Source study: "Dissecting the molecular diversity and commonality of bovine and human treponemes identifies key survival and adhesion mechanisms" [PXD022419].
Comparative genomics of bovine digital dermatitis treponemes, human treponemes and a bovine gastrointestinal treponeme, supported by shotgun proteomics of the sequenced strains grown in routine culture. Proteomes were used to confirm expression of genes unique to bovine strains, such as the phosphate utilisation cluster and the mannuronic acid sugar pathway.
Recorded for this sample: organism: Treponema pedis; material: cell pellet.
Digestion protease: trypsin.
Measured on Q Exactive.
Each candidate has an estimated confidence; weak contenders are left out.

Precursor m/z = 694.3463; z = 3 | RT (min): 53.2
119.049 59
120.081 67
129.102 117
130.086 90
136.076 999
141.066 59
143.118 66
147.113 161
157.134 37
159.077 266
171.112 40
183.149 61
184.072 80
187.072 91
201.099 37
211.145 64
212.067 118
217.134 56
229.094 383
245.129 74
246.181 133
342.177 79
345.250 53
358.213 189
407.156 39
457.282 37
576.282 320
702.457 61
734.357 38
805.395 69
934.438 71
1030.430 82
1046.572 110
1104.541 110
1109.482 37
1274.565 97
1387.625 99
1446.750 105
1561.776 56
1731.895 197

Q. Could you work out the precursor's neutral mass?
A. Using (m/z − 1.00728) × 3, the mass is 2080.017 Da.

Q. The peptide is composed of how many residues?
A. It contains 18 residues.

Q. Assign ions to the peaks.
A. y(1)+ +K = 147.113 | y(2)+ +V = 246.181 | y(3)+ +V = 345.250 | y(6)+ +PFL = 702.457 | y(12)+ = 1446.750 | y(13)+ +D = 1561.776 | y(15)+ +GI = 1731.895 | b(2)+ +DA = 187.072 | b(4)+ +YG = 407.156 | y(1)-H2O+ = 129.102 | y(1)-NH3+ = 130.086 | a(2)+ = 159.077 | internal GI-CO = 143.118 | internal GI = 171.112 | internal PF-CO = 217.134 | internal PF = 245.129 | internal PFL = 358.213 | internal PFLV = 457.282 | imm F = 120.081 | imm Y = 136.076

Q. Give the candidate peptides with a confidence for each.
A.
  DAYGIDERDENTPFLVVK 99%

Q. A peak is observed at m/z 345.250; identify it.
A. You are looking at y(3)+ at m/z 345.250, which corresponds to the last 3 residues (VVK), charge 1+.

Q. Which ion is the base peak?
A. The ion imm Y gives the peak at m/z 136.076; it corresponds to the immonium ion of tyrosine.